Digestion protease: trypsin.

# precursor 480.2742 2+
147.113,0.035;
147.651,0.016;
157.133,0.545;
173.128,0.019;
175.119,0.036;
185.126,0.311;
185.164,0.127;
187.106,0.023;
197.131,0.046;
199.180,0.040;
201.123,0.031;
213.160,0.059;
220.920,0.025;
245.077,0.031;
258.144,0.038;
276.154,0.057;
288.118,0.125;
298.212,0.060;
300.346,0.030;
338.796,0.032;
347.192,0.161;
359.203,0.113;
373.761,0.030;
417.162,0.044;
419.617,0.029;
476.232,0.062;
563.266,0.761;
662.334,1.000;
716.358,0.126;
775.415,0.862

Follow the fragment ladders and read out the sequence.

The neutral mass is 958.534 Da for the 2+ precursor at m/z 480.2742.

The y ions, taken from the C-terminus, build up from water plus a proton (19.018):
y1 147.113: +128.095 = K
y2 276.154: +129.041 = E
y3 347.192: +71.038 = A
y4 476.232: +129.040 = E
y5 563.266: +87.034 = S
y6 662.334: +99.068 = V
y7 775.415: +113.081 = L/I
From the last y ion to the intact peptide (MH+): 184.13 = a gap, perhaps A + L/I

b series read N-terminus first; origin at a proton (1.007):
b2 185.126: +184.119 = a gap, perhaps A + L/I
b3 298.212: +113.086 = L/I

The steps fix {184.119}LVSEAEK, where a mass stands for residues that they leave open. I and L are not distinguished.

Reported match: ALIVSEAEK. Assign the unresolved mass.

AL weighs 184.121, for the gap of 184.119.
The whole peptide comes to 958.534 Da, against 958.534 measured.

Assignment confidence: 0.99
Peak identities:
147.11  y(1)
276.15  y(2)
347.19  y(3)
476.23  y(4)
563.27  y(5)
662.33  y(6)
775.42  y(7)
185.13  b(2)
298.21  b(3)
258.14  y(2)-18
157.13  a(2)
185.16  IV-28 internal
187.11  VS internal
213.16  IV internal
288.12  SEA internal
417.16  SEAE internal